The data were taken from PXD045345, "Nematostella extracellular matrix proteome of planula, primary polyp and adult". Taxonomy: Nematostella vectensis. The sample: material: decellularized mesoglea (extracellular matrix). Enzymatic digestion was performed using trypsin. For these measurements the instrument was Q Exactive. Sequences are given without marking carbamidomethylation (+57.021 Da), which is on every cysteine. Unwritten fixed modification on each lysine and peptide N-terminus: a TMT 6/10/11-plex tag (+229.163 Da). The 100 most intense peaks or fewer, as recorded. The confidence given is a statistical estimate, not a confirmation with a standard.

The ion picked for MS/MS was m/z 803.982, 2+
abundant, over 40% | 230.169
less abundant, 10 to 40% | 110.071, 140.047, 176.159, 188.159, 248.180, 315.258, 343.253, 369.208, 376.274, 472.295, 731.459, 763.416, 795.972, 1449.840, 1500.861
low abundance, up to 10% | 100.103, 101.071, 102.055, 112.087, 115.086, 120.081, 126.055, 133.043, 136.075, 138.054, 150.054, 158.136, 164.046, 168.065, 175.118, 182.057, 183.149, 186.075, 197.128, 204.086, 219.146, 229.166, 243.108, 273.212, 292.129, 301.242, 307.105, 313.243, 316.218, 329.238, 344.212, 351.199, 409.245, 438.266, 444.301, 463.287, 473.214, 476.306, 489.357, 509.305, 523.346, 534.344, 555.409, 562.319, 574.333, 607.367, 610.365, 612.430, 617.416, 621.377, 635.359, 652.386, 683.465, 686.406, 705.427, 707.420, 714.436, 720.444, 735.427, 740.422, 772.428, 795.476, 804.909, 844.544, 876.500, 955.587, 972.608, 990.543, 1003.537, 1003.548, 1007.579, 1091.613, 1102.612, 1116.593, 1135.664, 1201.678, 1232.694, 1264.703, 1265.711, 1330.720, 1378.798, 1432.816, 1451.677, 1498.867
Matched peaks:
* 376.274 = y1 +K
* 489.357 = y2 +L
* 617.416 = y3 +Q
* 731.459 = y4 +N
* 844.544 = y5 +I
* 972.608 = y6 +Q
* 1135.664 = y7 +Y
* 1264.703 = y8 +E
* 343.253 = b1 +L
* 472.295 = b2 +E
* 635.359 = b3 +Y
* 763.416 = b4 +Q
* 876.500 = b5 +I
* 990.543 = b6 +N
* 714.436 = y4-17
* 315.258 = a1
* 444.301 = a2
* 607.367 = a3
* 735.427 = a4
* 101.071 = imm(Q)
* 102.055 = imm(E)
* 136.075 = imm(Y)
* 230.169 = tag ion
Assignment: LEYQINQLK
Est. probability: 99%
Calculated mass: 1605.9496 Da; Protein's organism: Nematostella vectensis; Order taken from the database: none